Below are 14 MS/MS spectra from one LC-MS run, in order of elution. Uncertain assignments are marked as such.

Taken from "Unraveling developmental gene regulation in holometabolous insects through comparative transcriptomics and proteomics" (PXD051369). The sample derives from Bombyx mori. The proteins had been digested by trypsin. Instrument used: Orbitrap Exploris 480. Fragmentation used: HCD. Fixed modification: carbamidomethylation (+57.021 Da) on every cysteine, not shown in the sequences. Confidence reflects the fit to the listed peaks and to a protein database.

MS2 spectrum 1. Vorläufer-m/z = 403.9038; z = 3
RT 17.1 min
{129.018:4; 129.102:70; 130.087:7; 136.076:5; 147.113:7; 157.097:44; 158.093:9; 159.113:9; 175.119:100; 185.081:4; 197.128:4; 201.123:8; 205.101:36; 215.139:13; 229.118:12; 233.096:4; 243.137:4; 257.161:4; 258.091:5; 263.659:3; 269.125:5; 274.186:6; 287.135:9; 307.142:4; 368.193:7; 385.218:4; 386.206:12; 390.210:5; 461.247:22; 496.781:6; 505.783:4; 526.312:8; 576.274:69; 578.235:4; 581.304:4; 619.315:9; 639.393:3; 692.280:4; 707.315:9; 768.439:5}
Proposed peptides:
1. AKEIELHNKK: 90%
Modifications: none
Precursor error: +1.5 ppm
Identified fragments:
147.113 y1 +K
526.312 y4 +HNK
263.659 y4++
639.393 y5 +L
768.439 y6 +E
505.783 y8++ +EI
129.102 y1-H2O
130.087 y1-NH3
496.781 y8-H2O++
Probable co-eluting peptide: TMDASQR (2+, m/z 404.68): y1 175.119, b2 233.096, y3 390.210, y4 461.247, y5 576.274, y6 707.315

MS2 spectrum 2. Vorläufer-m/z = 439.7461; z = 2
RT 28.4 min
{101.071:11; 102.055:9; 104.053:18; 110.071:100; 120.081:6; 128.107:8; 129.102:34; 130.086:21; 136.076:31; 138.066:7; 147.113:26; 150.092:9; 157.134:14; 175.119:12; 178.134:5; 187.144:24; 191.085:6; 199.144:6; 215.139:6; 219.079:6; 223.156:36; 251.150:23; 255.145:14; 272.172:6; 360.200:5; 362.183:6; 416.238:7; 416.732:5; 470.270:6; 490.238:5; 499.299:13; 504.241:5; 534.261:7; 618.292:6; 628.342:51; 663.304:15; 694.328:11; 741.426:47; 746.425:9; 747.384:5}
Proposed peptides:
1. HLEVQPR: 99%
Modifications: none
Precursor error: +0.7 ppm
Identified fragments:
175.119 y1 +R
272.172 y2 +P
499.299 y4 +VQ
628.342 y5 +E
741.426 y6 +L
251.150 b2 +HL
255.145 y2-NH3
362.183 b3-H2O
223.156 a2
101.071 imm(Q)
102.055 imm(E)
110.071 imm(H)

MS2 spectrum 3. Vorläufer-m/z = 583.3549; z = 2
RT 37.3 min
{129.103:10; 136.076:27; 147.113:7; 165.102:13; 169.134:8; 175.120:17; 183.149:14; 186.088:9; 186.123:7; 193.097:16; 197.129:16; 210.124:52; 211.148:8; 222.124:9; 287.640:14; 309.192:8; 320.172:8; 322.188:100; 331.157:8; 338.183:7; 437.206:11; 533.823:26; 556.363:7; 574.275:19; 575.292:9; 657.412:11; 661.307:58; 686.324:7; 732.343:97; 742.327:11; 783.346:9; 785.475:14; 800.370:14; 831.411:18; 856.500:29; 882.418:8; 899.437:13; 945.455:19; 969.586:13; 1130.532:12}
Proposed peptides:
1. VPIAQTGPVRK: 99%
Modifications: none
Precursor error: -2.3 ppm
Identified fragments:
147.113 y1 +K
556.363 y5
657.412 y6 +T
856.500 y8 +AQ
969.586 y9 +I
533.823 y10++ +P
197.129 b2 +VP
129.103 y1-H2O
169.134 a2

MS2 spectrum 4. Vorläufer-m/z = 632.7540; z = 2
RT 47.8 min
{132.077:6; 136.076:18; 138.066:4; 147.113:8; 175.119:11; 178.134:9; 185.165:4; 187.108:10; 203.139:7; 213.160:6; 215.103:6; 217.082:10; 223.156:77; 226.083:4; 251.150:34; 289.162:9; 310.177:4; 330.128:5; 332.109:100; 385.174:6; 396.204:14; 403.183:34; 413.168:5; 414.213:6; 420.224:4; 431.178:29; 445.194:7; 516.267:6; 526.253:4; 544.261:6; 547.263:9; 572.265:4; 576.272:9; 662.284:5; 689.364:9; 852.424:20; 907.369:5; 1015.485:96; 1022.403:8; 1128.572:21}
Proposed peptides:
1. NQDNMDGWER: 90%
Modifications: none
Precursor error: -0.3 ppm
Identified fragments:
175.119 y1 +R
547.263 y4 +GWE
662.284 y5 +D
907.369 y7 +NM
1022.403 y8 +D
226.083 b2-NH3

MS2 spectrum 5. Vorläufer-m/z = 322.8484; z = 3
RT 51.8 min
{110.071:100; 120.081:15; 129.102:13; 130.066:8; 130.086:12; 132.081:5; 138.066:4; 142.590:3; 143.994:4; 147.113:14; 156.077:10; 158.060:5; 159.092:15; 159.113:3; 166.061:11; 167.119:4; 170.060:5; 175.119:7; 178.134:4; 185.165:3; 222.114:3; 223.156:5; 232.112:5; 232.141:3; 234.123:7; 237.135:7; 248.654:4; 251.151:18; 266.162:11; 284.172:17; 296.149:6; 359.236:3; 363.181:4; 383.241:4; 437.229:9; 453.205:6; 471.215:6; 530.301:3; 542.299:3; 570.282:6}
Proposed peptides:
1. LHWFVHK: 99%
Modifications: none
Precursor error: -0.2 ppm
Identified fragments:
147.113 y1 +K
284.172 y2 +H
142.590 y2++
383.241 y3 +V
251.151 b2 +LH
437.229 b3 +W
129.102 y1-H2O
130.086 y1-NH3
266.162 y2-H2O
223.156 a2
237.135 internal VH
471.215 internal HWF
570.282 internal HWFV
110.071 imm(H)
120.081 imm(F)
159.092 imm(W)

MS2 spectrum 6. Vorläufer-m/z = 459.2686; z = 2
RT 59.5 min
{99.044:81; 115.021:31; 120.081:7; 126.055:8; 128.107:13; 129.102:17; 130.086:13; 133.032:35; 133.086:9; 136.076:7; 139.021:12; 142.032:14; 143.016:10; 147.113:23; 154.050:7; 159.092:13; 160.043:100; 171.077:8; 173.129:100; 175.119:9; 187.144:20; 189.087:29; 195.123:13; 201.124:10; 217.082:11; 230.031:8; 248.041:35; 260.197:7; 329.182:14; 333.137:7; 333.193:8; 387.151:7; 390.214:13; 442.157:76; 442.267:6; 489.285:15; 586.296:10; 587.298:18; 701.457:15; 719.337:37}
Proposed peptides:
1. SETNLLIK: 90%
Modifications: none
Precursor error: -0.3 ppm
Identified fragments:
147.113 y1 +K
260.197 y2 +I
701.457 y6
217.082 b2 +SE
129.102 y1-H2O
130.086 y1-NH3
189.087 a2

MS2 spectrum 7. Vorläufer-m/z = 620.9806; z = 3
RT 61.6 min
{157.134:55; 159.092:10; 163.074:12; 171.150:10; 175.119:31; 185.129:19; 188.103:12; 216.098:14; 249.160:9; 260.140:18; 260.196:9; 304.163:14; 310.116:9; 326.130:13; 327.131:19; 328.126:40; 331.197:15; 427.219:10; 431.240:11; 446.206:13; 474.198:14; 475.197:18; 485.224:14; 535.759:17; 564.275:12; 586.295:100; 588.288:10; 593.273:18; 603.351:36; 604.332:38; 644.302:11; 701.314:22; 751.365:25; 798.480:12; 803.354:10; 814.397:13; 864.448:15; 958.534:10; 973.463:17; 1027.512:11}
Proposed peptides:
1. ALEDEEKM(+15.99)TPEQLAIK: 60%
Identified fragments:
260.196 y2 +IK
798.480 y7
185.129 b2 +AL
157.134 a2

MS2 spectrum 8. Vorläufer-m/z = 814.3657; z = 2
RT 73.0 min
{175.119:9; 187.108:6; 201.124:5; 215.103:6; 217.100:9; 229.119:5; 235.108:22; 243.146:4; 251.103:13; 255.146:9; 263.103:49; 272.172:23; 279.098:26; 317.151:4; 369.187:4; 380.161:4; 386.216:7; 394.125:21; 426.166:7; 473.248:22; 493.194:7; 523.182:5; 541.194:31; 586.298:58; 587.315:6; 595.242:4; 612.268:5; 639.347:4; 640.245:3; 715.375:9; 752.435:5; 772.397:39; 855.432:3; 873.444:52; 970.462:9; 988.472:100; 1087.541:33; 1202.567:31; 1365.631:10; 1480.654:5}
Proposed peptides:
1. FDYDVDTGEISNPR: 99%
Modifications: none
Precursor error: +0.4 ppm
Identified fragments:
175.119 y1 +R
272.172 y2 +P
386.216 y3 +N
473.248 y4 +S
715.375 y6 +EI
772.397 y7 +G
873.444 y8 +T
988.472 y9 +D
1087.541 y10 +V
1202.567 y11 +D
1365.631 y12 +Y
1480.654 y13 +D
263.103 b2 +FD
426.166 b3 +Y
541.194 b4 +D
255.146 y2-NH3
369.187 y3-NH3
855.432 y8-H2O
970.462 y9-H2O
523.182 b4-H2O
235.108 a2
187.108 internal DV-CO
201.124 internal IS
215.103 internal DV
251.103 internal DY-CO
279.098 internal DY
394.125 internal DYD
493.194 internal DYDV

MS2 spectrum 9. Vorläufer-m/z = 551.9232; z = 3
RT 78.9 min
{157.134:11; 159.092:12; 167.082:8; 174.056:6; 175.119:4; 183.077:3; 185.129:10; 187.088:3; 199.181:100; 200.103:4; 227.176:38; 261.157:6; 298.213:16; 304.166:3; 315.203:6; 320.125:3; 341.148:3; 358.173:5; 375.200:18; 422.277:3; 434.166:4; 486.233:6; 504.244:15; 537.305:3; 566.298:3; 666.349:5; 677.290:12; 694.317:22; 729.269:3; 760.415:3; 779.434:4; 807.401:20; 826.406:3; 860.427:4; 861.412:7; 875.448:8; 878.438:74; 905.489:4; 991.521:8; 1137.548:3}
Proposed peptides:
1. QMAWDDQLEDFKK: 90%
Modifications: none
Precursor error: -1.6 ppm
Identified fragments:
422.277 y3 +FKK
537.305 y4 +D
666.349 y5 +E
779.434 y6 +L
1137.548 y9 +DDQ
729.269 b6-H2O
159.092 imm(W)

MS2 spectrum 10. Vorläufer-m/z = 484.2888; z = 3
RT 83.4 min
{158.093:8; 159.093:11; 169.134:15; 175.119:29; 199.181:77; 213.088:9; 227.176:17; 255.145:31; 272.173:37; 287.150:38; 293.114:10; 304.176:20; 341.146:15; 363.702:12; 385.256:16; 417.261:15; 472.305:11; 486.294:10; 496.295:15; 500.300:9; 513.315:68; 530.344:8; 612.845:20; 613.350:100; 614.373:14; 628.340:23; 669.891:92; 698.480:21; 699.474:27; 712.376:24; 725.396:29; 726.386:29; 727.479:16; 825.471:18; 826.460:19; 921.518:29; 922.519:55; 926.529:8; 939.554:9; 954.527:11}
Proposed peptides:
1. ILFRPVPDQLPR: 99%
Modifications: none
Precursor error: -0.7 ppm
Identified fragments:
175.119 y1 +R
272.173 y2 +P
385.256 y3 +L
513.315 y4 +Q
628.340 y5 +D
725.396 y6 +P
921.518 y8 +PV
612.845 y10++ +FR
227.176 b2 +IL
530.344 b4 +FR
158.093 y1-NH3
255.145 y2-NH3
199.181 a2
341.146 internal PDQ
417.261 internal LFR
500.300 internal FRPV

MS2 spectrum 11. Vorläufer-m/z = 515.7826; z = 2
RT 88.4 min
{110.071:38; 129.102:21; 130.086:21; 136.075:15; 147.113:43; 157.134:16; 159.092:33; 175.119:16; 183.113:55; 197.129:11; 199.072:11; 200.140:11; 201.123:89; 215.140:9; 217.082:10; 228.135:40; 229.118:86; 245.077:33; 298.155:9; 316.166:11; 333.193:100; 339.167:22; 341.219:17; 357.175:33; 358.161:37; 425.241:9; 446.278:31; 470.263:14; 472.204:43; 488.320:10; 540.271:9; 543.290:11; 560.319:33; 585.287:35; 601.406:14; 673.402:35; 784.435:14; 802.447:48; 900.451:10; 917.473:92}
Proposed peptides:
1. LDELNLWK: 99%
Modifications: none
Precursor error: +1.1 ppm
Identified fragments:
147.113 y1 +K
333.193 y2 +W
446.278 y3 +L
560.319 y4 +N
673.402 y5 +L
802.447 y6 +E
917.473 y7 +D
229.118 b2 +LD
358.161 b3 +E
585.287 b5 +LN
129.102 y1-H2O
130.086 y1-NH3
316.166 y2-NH3
543.290 y4-NH3
784.435 y6-H2O
900.451 y7-NH3
201.123 a2
200.140 internal LN-CO
217.082 internal DE-CO
228.135 internal LN
245.077 internal DE
339.167 internal ELN-H2O
341.219 internal LNL
357.175 internal ELN
470.263 internal ELNL
472.204 internal DELN
159.092 imm(W)

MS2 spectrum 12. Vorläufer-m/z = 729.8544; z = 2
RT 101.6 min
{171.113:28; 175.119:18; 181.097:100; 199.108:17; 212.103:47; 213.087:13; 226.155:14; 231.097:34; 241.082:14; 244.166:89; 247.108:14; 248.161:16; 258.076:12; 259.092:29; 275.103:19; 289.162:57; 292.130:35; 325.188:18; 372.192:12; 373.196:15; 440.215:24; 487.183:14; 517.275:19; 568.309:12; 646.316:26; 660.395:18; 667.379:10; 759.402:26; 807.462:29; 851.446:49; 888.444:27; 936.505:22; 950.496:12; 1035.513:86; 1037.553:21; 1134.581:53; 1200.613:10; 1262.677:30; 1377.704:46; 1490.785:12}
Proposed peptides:
1. EEYTEFADLLTK: 99%
Modifications: none
Precursor error: +1.1 ppm
Identified fragments:
248.161 y2 +TK
660.395 y6
807.462 y7 +F
936.505 y8 +E
1037.553 y9 +T
1200.613 y10 +Y
259.092 b2 +EE
241.082 b2-H2O
231.097 a2

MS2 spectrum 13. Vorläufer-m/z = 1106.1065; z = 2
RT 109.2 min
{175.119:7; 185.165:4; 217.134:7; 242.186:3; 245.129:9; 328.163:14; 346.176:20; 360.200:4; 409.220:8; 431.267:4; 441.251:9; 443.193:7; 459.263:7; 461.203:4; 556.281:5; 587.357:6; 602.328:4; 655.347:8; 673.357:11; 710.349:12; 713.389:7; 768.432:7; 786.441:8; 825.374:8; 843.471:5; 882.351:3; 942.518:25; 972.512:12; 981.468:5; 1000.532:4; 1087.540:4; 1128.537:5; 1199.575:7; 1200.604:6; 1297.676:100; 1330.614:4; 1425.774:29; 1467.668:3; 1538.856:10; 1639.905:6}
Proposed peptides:
1. VLDPFTIKPLDEAAVLENAR: 99%
Modifications: none
Precursor error: +1.7 ppm
Identified fragments:
175.119 y1 +R
360.200 y3 +NA
602.328 y5 +LE
843.471 y8 +AAV
972.512 y9 +E
1087.540 y10 +D
1297.676 y12 +PL
1425.774 y13 +K
713.389 y13++
1538.856 y14 +I
1639.905 y15 +T
942.518 y17++ +PF
673.357 b6
786.441 b7 +I
655.347 b6-H2O
768.432 b7-H2O
185.165 a2
217.134 internal PF-CO
242.186 internal IK
245.129 internal PF
346.176 internal PFT
459.263 internal PFTI
461.203 internal DPFT
587.357 internal PFTIK

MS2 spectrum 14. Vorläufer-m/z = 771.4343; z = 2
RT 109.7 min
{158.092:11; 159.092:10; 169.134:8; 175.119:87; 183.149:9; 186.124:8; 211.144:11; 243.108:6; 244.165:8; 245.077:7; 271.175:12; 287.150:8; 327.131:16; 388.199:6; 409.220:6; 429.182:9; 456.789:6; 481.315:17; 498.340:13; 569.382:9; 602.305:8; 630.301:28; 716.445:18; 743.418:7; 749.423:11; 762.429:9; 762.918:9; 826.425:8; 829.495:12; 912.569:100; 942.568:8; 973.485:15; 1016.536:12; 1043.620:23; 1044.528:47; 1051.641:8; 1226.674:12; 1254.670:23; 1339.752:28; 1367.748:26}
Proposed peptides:
1. (-17.03)-QNTFRPVFAPLLR: 99%
Modifications: cyclisation to pyroglutamate on the N-terminus
Precursor error: +1.7 ppm
Identified fragments:
175.119 y1 +R
498.340 y4 +PLL
569.382 y5 +A
716.445 y6 +F
912.569 y8 +PV
456.789 y8++
327.131 b3 +(-17.03)-QNT
630.301 b5 +FR
826.425 b7 +PV
973.485 b8 +F
1044.528 b9 +A
1254.670 b11 +PL
1367.748 b12 +L
158.092 y1-NH3
271.175 y2-NH3
481.315 y4-NH3
1051.641 y9-NH3
602.305 a5
1016.536 a9
1226.674 a11
1339.752 a12
762.429 precursor-H2O++
762.918 precursor-NH3++
183.149 internal PL-CO
211.144 internal PL